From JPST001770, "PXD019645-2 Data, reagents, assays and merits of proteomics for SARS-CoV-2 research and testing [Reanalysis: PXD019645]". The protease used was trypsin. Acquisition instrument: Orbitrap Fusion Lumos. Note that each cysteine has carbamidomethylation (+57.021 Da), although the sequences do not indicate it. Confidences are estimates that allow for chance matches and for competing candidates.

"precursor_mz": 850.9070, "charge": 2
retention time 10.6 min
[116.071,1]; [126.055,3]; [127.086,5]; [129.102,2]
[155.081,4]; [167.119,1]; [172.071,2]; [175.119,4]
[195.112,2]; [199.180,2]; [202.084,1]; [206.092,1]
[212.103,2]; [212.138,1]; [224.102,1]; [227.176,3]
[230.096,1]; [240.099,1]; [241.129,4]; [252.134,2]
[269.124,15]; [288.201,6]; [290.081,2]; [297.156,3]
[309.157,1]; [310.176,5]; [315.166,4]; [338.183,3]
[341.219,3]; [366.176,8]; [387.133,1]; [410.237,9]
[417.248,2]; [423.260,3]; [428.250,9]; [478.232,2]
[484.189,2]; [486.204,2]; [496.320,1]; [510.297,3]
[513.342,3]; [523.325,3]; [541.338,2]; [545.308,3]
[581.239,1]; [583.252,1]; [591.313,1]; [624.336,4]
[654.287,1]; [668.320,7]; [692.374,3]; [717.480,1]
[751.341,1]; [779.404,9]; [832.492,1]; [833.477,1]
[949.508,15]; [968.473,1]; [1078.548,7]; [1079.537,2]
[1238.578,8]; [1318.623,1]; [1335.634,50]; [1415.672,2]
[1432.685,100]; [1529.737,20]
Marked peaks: {"internal-GP-CO": 127.086, "internal-GP": 155.081, "internal-PP-CO": 167.119, "b3+": 172.071, "y1+": 175.119, "internal-PP": 195.112, "internal-GGP": 212.103, "a4+": 241.129, "internal-GPP": 252.134, "b4+": 269.124, "y2+": 288.201, "internal-CE": 290.081, "internal-GGPP": 309.157, "a5+": 338.183, "b5+": 366.176, "internal-PCE": 387.133, "y3+": 417.248, "internal-PPCE": 484.189, "internal-PCEV": 486.204, "y4+": 545.308, "internal-PPPCE": 581.239, "internal-PPCEV": 583.252, "internal-PPCEVA": 654.287, "y11++": 668.320, "y5+": 692.374, "y6+": 779.404, "y8+": 949.508, "y9+": 1078.548, "y10+": 1238.578, "y11+": 1335.634, "y12-NH3+": 1415.672, "y12+": 1432.685, "y13+": 1529.737}
Candidates:
#1 GGGPPPCEVASFQELR	99%
Modifications: only the fixed ones | Formula: C73H113N21O24S | Cleavages seen: 12 of 15 | Order not shown by the fragments: V9-A10